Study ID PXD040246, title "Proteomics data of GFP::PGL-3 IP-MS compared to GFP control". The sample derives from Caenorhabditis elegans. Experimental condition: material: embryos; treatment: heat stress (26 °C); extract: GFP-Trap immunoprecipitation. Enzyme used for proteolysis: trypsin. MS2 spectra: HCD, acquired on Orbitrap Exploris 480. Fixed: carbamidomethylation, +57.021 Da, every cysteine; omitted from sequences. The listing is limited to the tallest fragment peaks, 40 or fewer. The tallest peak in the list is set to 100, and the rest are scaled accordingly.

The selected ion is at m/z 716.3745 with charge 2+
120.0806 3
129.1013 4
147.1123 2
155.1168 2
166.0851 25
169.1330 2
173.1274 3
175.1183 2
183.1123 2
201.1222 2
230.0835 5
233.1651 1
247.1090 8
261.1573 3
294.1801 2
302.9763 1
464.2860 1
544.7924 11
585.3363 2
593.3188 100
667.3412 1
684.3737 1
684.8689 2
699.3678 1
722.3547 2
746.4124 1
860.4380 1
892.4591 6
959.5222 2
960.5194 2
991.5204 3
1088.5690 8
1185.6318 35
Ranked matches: {"VM(+15.99)PPVGIQQGFSR": "99%"}
Mass error: +0.3 ppm; Share of listed intensity explained: 75%; Cleavages seen: 6 of 12; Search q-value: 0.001; Neutral mass: 1430.734 Da
Peak annotations: 593.3188: y_11²⁺; 1185.6318: y_11; 544.7924: y_10²⁺; 1088.5690: y_10; 247.1090: b_2; 892.4591: y_8; 991.5204: y_9; 120.0806: immonium F; 294.1801: internal-PPV; 175.1183: y_1; 722.3547: y_6; 959.5222: b_10-CH4SO; 183.1123: b_2-CH4SO; 684.3737: parent-CH4SO²⁺; 464.2860: internal-PPVGI